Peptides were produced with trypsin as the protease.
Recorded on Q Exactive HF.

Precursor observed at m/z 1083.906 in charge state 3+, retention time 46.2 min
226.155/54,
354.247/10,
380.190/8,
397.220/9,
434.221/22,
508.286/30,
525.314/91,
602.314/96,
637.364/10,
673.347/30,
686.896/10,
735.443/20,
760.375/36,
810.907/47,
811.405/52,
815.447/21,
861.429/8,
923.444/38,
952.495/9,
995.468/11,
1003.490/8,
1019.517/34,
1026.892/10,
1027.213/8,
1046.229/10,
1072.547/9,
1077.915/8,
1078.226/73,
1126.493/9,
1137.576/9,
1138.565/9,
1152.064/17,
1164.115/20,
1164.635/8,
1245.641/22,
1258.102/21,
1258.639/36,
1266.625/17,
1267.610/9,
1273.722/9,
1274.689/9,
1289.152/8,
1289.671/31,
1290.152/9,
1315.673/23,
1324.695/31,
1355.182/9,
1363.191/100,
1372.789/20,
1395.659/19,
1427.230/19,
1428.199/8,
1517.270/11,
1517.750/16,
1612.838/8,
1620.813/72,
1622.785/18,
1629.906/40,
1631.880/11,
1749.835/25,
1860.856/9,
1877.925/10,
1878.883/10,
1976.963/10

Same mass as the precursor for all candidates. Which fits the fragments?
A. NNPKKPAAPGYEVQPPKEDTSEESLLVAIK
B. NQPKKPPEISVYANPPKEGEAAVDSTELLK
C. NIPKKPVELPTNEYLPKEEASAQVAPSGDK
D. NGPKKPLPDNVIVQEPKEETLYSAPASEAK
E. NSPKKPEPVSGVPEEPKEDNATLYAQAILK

Result: D, NGPKKPLPDNVIVQEPKEETLYSAPASEAK. Matched b and y ions per candidate: 0 for A, 0 for B, 1 for C, 27 for D and 0 for E.

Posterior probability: 0.99
Annotation: 226.155 int. PK | 354.247 int. PKK | 380.190 b(4)-NH3 | 397.220 b(4) | 434.221 y(4) | 508.286 b(5)-NH3 | 525.314 b(5) | 602.314 y(6) | 637.364 b(12)^2 | 673.347 y(7) | 686.896 b(13)^2 | 735.443 b(7) | 760.375 y(8) | 810.907 y(15)^2 | 811.405 y(15)^2 M+1 | 815.447 b(15)^2 | 923.444 y(9) | 1019.517 y(10)-NH3 | 1077.915 precursor-H2O^3 | 1078.226 precursor-NH3^3 | 1137.576 y(11) | 1164.115 b(21)^2 | 1245.641 b(22)^2 | 1266.625 y(12) | 1273.722 b(12) | 1315.673 b(24)-H2O^2 | 1324.695 b(24)^2 | 1363.191 y(25)^2 | 1372.789 b(13) | 1395.659 y(13) | 1427.230 y(26)^2 | 1612.838 b(15)-NH3 | 1620.813 y(15) | 1629.906 b(15) | 1749.835 y(16) | 1860.856 y(17)-NH3 | 1877.925 y(17) | 1976.963 y(18)